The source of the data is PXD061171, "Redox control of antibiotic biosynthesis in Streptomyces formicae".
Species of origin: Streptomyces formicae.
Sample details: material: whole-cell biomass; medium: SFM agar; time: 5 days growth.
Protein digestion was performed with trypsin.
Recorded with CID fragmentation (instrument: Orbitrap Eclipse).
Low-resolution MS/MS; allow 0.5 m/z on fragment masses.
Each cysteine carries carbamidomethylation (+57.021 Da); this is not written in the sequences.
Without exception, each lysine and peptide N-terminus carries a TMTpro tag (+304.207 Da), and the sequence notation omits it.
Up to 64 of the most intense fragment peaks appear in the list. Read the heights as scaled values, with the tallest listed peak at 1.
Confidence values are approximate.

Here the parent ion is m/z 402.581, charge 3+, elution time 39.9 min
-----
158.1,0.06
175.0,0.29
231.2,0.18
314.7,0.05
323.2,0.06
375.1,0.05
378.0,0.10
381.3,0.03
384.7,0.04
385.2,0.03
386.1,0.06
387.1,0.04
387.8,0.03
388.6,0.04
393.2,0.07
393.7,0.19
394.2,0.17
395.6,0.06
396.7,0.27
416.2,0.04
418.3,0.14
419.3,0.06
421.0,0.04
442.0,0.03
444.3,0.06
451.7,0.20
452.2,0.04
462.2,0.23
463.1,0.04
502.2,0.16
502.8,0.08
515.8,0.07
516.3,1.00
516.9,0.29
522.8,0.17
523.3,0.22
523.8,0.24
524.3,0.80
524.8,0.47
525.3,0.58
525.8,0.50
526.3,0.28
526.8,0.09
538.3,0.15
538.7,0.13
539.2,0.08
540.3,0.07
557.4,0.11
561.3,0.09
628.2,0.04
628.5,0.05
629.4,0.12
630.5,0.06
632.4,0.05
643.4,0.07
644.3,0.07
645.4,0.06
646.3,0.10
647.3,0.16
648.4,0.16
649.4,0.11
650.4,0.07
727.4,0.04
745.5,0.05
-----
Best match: RIAVSAER [almost certain]
Bond coverage: 7 of 7; From protein: NAD-dependent glyceraldehyde-3-phosphate dehydrogenase (KY5_7208, A0A291QL37); Species: Streptomyces formicae; Neutral mass: 1204.721 Da; Order taken from the database: none
Identified fragments:
-----
158.1,0.06 ?
175.0,0.29 y1
231.2,0.18 b1++
314.7,0.05 ?
323.2,0.06 ?
375.1,0.05 y3
378.0,0.10 ?
381.3,0.03 ?
384.7,0.04 ?
385.2,0.03 ?
386.1,0.06 ?
387.1,0.04 ?
387.8,0.03 ?
388.6,0.04 ?
393.2,0.07 ?
393.7,0.19 ?
394.2,0.17 ?
395.6,0.06 ?
396.7,0.27 parent-H2O+++
416.2,0.04 ?
418.3,0.14 ?
419.3,0.06 ?
421.0,0.04 ?
442.0,0.03 ?
444.3,0.06 ?
451.7,0.20 b6++
452.2,0.04 ?
462.2,0.23 y4
463.1,0.04 y4 13C
502.2,0.16 ?
502.8,0.08 ?
515.8,0.07 ?
516.3,1.00 b7++
516.9,0.29 ?
522.8,0.17 ?
523.3,0.22 ?
523.8,0.24 ?
524.3,0.80 ?
524.8,0.47 ?
525.3,0.58 ?
525.8,0.50 ?
526.3,0.28 ?
526.8,0.09 ?
538.3,0.15 ?
538.7,0.13 ?
539.2,0.08 ?
540.3,0.07 ?
557.4,0.11 b2-NH3
561.3,0.09 y5
628.2,0.04 ?
628.5,0.05 ?
629.4,0.12 ?
630.5,0.06 ?
632.4,0.05 y6
643.4,0.07 ?
644.3,0.07 ?
645.4,0.06 ?
646.3,0.10 ?
647.3,0.16 ?
648.4,0.16 ?
649.4,0.11 ?
650.4,0.07 ?
727.4,0.04 ?
745.5,0.05 y7
-----